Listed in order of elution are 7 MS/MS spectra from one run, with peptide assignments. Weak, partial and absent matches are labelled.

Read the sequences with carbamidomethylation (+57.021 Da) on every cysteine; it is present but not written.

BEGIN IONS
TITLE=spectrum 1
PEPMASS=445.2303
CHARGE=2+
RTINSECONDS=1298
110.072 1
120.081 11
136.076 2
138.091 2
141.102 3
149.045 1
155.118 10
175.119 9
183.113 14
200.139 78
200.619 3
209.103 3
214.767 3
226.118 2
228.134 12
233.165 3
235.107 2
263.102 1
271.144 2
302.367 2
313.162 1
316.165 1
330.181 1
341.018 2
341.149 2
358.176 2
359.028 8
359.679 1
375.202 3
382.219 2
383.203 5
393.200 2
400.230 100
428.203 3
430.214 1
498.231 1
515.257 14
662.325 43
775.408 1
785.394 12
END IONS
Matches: {"NLFDPQR": 0.99}
Modified residues: none
Elemental formula: C39H60N12O12
Error: +0.8 ppm
Peak identities: imm F at 120.08, y1 at 175.12, a2 at 200.14, internal-PQ at 226.12, b2 at 228.13, internal-FD-CO at 235.11, internal-FD at 263.10, b3-NH3 at 358.18, b3 at 375.20, y3-H2O at 382.22, y3-NH3 at 383.20, y3 at 400.23, y4-NH3 at 498.23, y4 at 515.26, y5 at 662.33, y6 at 775.41

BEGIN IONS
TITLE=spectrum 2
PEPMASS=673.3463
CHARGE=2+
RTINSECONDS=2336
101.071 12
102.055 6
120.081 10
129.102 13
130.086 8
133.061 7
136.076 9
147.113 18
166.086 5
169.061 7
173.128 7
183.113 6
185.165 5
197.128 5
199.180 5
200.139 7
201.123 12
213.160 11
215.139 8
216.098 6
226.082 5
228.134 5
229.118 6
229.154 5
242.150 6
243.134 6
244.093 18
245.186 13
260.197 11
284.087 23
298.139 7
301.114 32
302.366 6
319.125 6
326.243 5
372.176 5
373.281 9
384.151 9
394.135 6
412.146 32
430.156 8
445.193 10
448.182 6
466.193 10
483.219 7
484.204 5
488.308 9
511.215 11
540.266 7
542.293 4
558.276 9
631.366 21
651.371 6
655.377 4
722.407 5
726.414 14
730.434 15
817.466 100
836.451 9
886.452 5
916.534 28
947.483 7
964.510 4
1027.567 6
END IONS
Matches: {"EGDQVSVE(me)DLLK": 0.90}
Modified residues: methylation on E8
Elemental formula: C57H96N14O23
Error: +0.6 ppm
Peak identities: imm Q at 101.07, a1 at 102.06, y1-H2O at 129.10, y1-NH3 at 130.09, y1 at 147.11, b2-H2O at 169.06, internal-QV-CO at 200.14, internal-DL-CO at 201.12, internal-VE(me)-CO at 215.14, internal-DQ-CO at 216.10, internal-QV at 228.13, internal-DL at 229.12, internal-VE(me) at 243.13, internal-DQ at 244.09, y2 at 260.20, b3-H2O at 284.09, internal-GDQ at 301.11, internal-E(me)DL at 372.18, y3 at 373.28, b4-H2O at 412.15, b4 at 430.16, internal-SVE(me)D at 445.19, y4 at 488.31, b5-H2O at 511.22, y5 at 631.37, y6 at 730.43, y7 at 817.47, y8 at 916.53, y9-NH3 at 1027.57

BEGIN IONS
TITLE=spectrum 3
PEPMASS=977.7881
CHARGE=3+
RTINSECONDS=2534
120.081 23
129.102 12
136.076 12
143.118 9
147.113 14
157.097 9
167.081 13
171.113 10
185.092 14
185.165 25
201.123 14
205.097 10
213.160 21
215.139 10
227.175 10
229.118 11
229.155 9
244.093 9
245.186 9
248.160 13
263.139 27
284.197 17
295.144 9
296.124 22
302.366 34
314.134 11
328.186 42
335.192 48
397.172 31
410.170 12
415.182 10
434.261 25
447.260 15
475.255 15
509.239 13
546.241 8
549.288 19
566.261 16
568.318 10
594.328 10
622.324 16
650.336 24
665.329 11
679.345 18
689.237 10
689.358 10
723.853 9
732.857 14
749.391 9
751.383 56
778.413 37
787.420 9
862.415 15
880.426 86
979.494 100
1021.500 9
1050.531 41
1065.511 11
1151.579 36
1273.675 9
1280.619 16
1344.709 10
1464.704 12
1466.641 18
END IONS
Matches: {"VLDFFGVDQSEDNPSETAVETTDVSTK at M+1": 0.99}
Modified residues: none
Elemental formula: C125H192N30O51
Taxon: Legionella pneumophila
Peak identities: imm F at 120.08, y1-H2O at 129.10, internal-AV-CO at 143.12, y1 at 147.11, internal-GV at 157.10, internal-PS-H2O at 167.08, internal-AV at 171.11, internal-PS at 185.09, a2 at 185.17, internal-LD-CO at 201.12, internal-FG at 205.10, b2 at 213.16, internal-LD at 229.12, internal-DQ at 244.09, y2 at 248.16, internal-FF at 295.14, internal-PSE-H2O at 296.12, internal-PSE at 314.13, b3 at 328.19, y3 at 335.19, internal-DFF at 410.17, internal-PSET at 415.18, y4 at 434.26, a4 at 447.26, b4 at 475.26, y5 at 549.29, a5 at 594.33, b5 at 622.32, y6 at 650.34, b6 at 679.35, y14-H2O++ at 723.85, y14++ at 732.86, y7 at 751.38, b7 at 778.41, y8-H2O at 862.42, y8 at 880.43, y9 at 979.49, b9 at 1021.50, y10 at 1050.53, y11 at 1151.58, y12 at 1280.62, y14 at 1464.70, b13 at 1466.64

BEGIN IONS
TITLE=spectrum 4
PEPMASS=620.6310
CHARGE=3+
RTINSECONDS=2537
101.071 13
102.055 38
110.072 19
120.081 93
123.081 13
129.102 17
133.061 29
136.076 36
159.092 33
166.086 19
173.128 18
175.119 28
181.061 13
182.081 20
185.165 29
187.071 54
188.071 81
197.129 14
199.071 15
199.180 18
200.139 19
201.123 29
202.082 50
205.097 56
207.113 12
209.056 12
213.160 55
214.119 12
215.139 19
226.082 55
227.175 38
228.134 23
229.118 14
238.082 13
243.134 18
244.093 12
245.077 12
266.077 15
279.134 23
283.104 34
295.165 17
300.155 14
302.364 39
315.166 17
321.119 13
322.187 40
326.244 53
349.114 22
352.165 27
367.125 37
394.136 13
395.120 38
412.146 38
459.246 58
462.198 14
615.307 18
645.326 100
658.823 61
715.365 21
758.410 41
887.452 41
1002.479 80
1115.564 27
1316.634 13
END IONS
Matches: {"ENGEISNLDEIWHFR at M+1": 0.70, "ENGELSNLDEIWHFR at M+1": 0.30}
Leucine and isoleucine cannot be told apart here.
Peak identities (best match): a1 at 102.06, imm H at 110.07, imm F at 120.08, imm W at 159.09, internal-IS-CO at 173.13, y1 at 175.12, internal-GE at 187.07, internal-NL-CO at 200.14, internal-IS at 201.12, internal-SN at 202.08, internal-EI-CO at 215.14, b2-H2O at 226.08, internal-NL at 228.13, internal-LD at 229.12, internal-EI at 243.13, b2 at 244.09, internal-DE at 245.08, b3-H2O at 283.10, internal-GEI at 300.16, internal-ISN at 315.17, y2 at 322.19, b4-H2O at 412.15, y3 at 459.25, y9++ at 615.31, y4 at 645.33, y10++ at 658.82, y11++ at 715.37, y5 at 758.41, y6 at 887.45, y7 at 1002.48, y8 at 1115.56, y10 at 1316.63

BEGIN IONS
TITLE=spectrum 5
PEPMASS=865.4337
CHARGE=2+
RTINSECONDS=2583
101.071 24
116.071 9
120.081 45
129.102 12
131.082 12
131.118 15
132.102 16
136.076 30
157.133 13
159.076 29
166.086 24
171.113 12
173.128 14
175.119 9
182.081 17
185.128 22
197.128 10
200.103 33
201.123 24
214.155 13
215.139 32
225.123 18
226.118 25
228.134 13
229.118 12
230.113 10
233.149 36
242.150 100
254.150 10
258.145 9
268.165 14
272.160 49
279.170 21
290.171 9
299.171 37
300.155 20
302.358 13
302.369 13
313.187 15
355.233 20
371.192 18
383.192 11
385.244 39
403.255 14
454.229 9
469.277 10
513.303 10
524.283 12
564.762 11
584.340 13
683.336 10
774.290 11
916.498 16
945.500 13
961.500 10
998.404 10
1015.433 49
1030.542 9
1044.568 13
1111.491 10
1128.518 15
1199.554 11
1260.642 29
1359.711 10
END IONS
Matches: {"IQLNSDNDDIAQLGTL": 0.99}
Modified residues: none
Elemental formula: C72H120N20O29
Error: -0.1 ppm
Peak identities: imm Q at 101.07, y1 at 132.10, a2 at 214.16, y2-H2O at 215.14, b2-NH3 at 225.12, y2 at 233.15, b2 at 242.15, y3-H2O at 272.16, y3 at 290.17, internal-QLG at 299.17, internal-DIA at 300.16, internal-IAQ at 313.19, b3 at 355.23, y4-H2O at 385.24, y4 at 403.26, b4 at 469.28, y5-H2O at 513.30, y6-H2O at 584.34, b9-NH3 at 998.40, b9 at 1015.43, b10-NH3 at 1111.49, b10 at 1128.52, b11 at 1199.55

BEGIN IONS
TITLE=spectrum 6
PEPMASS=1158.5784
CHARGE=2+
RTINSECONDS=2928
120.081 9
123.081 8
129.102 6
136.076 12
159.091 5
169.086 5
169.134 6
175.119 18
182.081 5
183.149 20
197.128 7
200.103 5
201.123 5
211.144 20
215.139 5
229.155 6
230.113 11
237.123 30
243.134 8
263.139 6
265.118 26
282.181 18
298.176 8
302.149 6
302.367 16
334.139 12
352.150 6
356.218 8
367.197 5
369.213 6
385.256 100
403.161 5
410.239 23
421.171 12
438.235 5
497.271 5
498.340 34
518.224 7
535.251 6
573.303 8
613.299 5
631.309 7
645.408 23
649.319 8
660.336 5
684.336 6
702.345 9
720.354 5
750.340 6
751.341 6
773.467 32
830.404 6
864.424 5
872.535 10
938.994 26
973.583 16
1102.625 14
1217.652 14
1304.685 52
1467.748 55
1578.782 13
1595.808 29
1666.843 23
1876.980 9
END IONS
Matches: {"TYSSPLAQYSDETVQFLPLR at M+1": 0.99}
Modified residues: none
Elemental formula: C105H159N25O34
Peak identities: imm F at 120.08, imm Y at 136.08, y1 at 175.12, internal-PL-CO at 183.15, internal-AQ at 200.10, internal-TV at 201.12, internal-PL at 211.14, a2 at 237.12, b2 at 265.12, internal-PLA at 282.18, internal-SPL at 298.18, b3-H2O at 334.14, b3 at 352.15, internal-SPLA at 369.21, y3 at 385.26, internal-PLAQ at 410.24, b4-H2O at 421.17, y4 at 498.34, b5-H2O at 518.22, internal-PLAQY at 573.30, b6-H2O at 631.31, y5 at 645.41, b6 at 649.32, internal-PLAQYS at 660.34, b7-H2O at 702.35, b7 at 720.35, y6 at 773.47, b8-H2O at 830.40, y7 at 872.54, y16++ at 938.99, y8 at 973.58, y9 at 1102.63, y10 at 1217.65, y11 at 1304.69, y12 at 1467.75, y13-NH3 at 1578.78, y13 at 1595.81, y14 at 1666.84, y16 at 1876.98

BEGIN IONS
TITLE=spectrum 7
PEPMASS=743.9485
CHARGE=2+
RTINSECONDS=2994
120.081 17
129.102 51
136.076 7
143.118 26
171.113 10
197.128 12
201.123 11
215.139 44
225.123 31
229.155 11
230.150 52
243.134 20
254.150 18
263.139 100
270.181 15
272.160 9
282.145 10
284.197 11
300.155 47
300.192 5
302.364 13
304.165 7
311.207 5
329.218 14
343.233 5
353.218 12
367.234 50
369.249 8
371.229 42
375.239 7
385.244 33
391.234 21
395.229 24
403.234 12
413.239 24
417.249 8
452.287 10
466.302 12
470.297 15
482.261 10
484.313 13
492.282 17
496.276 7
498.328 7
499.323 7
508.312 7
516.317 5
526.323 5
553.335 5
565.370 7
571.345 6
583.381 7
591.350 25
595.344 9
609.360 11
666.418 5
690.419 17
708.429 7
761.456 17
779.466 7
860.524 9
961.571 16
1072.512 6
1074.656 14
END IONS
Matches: {"ELGILTVAVVTKPF": 0.99}
Modified residues: none
Elemental formula: C71H119N15O19
Error: +1.2 ppm
Taxon: Legionella pneumophila
Peak identities: imm F at 120.08, internal-LG-CO at 143.12, internal-LG at 171.11, internal-TV at 201.12, a2 at 215.14, b2-H2O at 225.12, internal-TK at 230.15, b2 at 243.13, y2 at 263.14, internal-VAV at 270.18, a3 at 272.16, b3-H2O at 282.15, internal-LGI at 284.20, b3 at 300.16, internal-VVT at 300.19, internal-VTK-H2O at 311.21, internal-VTK at 329.22, internal-VAVV at 369.25, internal-TVAV at 371.23, a4 at 385.24, y3 at 391.23, b4-H2O at 395.23, b4 at 413.24, y4 at 492.28, a5 at 498.33, b5-H2O at 508.31, b5 at 526.32, y5 at 591.35, b6-H2O at 609.36, y6 at 690.42, b7-H2O at 708.43, y7 at 761.46, b8-H2O at 779.47, y8 at 860.52, y9 at 961.57, y10 at 1074.66

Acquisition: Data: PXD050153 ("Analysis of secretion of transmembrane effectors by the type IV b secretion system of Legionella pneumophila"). The sample was sourced from Legionella pneumophila. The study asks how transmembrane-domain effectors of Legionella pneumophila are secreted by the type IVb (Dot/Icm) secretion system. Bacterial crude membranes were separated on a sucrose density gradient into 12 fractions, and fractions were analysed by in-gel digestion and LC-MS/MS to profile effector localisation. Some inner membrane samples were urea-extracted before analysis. Proteins were proteolysed with trypsin. The peptide ions were fragmented by HCD; the mass spectrometer was Q Exactive.